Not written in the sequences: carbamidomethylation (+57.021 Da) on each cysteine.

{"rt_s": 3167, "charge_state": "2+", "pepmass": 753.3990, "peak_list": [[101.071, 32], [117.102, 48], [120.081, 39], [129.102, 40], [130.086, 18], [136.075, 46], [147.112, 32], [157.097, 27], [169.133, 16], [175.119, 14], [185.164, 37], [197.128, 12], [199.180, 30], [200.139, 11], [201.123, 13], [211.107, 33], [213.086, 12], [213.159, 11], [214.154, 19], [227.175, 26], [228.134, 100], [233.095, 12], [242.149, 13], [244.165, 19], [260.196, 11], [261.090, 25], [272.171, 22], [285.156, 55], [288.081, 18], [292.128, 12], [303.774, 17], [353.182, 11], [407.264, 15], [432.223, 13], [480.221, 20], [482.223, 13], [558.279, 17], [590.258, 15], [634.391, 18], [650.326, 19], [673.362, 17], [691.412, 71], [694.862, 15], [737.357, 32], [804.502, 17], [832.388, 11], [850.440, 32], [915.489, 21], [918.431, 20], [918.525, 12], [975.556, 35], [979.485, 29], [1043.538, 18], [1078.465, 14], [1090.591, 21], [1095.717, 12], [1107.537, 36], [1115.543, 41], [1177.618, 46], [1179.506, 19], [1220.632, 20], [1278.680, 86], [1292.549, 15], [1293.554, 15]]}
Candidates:
1) VQTSDGNIGGGLFIK (99%)
Mods: none; Elemental formula: C66H108N18O22; Monoisotopic mass: 1504.7886 Da; Bond coverage: 10 of 14; Precursor neutral mass: 1504.783 Da; Residues whose order the peaks leave open: V1-Q2, G6-N7, G10-L12
Matched peaks: 101.071 [Imm-Q], 120.081 [Imm-F], 129.102 [y1-18], 130.086 [y1-17], 147.112 [y1], 200.139 [a2], 211.107 [b2-17], 228.134 [b2], 260.196 [y2], 285.156 [int. GNI], 407.264 [y3], 634.391 [y6], 691.412 [y7], 694.862 [y14-18(2+)], 804.502 [y8], 975.556 [y10], 1090.591 [y11], 1177.618 [y12]

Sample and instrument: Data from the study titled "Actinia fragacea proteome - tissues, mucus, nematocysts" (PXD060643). Source organism: Actinia fragacea. Sample details: material: nematocysts; extract: SDT buffer protein extract, trypsin digest. Digestion of the proteins employed trypsin. The peptides were measured on Q Exactive HF.